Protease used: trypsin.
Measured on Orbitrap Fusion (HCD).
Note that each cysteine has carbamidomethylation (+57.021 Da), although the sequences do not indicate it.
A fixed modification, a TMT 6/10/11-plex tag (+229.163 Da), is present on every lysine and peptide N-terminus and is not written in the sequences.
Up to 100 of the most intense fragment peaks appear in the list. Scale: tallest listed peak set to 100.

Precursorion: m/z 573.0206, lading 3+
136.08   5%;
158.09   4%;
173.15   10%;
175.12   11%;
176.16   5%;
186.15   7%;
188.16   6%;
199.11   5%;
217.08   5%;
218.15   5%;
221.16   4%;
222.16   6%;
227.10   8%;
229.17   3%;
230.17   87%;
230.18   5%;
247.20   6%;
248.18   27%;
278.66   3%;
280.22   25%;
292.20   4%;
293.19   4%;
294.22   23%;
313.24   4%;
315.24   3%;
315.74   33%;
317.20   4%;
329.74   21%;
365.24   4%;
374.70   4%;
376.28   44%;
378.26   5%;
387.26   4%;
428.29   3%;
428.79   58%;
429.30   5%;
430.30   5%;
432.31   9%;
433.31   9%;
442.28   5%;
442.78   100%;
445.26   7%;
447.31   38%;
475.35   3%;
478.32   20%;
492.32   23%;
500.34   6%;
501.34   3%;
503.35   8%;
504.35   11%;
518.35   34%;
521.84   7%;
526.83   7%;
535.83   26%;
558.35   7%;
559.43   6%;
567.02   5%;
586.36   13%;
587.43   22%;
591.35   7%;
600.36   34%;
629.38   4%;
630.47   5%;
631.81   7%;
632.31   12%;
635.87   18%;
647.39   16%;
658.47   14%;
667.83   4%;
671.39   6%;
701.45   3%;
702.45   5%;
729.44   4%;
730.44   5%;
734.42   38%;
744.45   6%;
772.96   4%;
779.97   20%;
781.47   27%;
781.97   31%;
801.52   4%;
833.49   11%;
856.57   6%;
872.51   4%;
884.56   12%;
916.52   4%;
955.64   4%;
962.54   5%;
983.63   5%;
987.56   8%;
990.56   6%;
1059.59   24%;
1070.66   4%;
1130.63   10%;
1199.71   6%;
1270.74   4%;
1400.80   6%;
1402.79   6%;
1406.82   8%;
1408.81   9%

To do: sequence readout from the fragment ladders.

The precursor m/z of 573.0206 at charge 3+ translates to a neutral mass of 1716.040 Da.

y series, read from the C-terminus, starting from water plus a proton (19.018):
y1 376.28: +357.26 = K(+229.16)
y2 447.31: +71.03 = A
y3 518.35: +71.04 = A
y4 647.39: +129.04 = E
y5 734.42: +87.03 = S
y6 833.49: +99.07 = V
y7 962.54: +129.05 = E
y8 1059.59: +97.05 = P
y9 1130.63: +71.04 = A
Difference between MH+ and the last y ion: 586.42 = K(+229.16) with the terminal +229.16

In the b series, reading runs from the N-terminus and begins at a proton (1.007):
b1 587.43: +586.42 = K(+229.16) with the terminal +229.16
b2 658.47: +71.04 = A
b4 884.56: +226.09 = a gap (could be E + P, in either order)
b5 983.63: +99.07 = V
b6 1070.66: +87.03 = S
b7 1199.71: +129.05 = E
b8 1270.74: +71.03 = A
From the last b ion up to MH+ less water: 428.30 = a gap (could be A + K(+229.16), in either order)

The peptide that matches is KAPEVSEAAK, with a calculated mass of 1716.039 Da.

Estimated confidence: 0.99
Assignments: int. PE-CO at 199.11, int. SE at 217.08, int. PE at 227.10, cleaved tag at 230.17, b1++ at 294.22, b2++ at 329.74, y1+ at 376.28, b3++ at 378.26, y2-H2O+ at 429.30, b4++ at 442.78, y2+ at 447.31, b5++ at 492.32, y3-H2O+ at 500.34, y3+ at 518.35, b6-H2O++ at 526.83, b6++ at 535.83, a1+ at 559.43, p-H2O+++ at 567.02, b1+ at 587.43, b7-H2O++ at 591.35, b7++ at 600.36, y4-H2O+ at 629.38, a2+ at 630.47, b8++ at 635.87, y4+ at 647.39, b2+ at 658.47, b9++ at 671.39, y5+ at 734.42, y6+ at 833.49, a4+ at 856.57, b4+ at 884.56, a5+ at 955.64, y7+ at 962.54, b5+ at 983.63, y8+ at 1059.59, b6+ at 1070.66, y9+ at 1130.63, b7+ at 1199.71, b8+ at 1270.74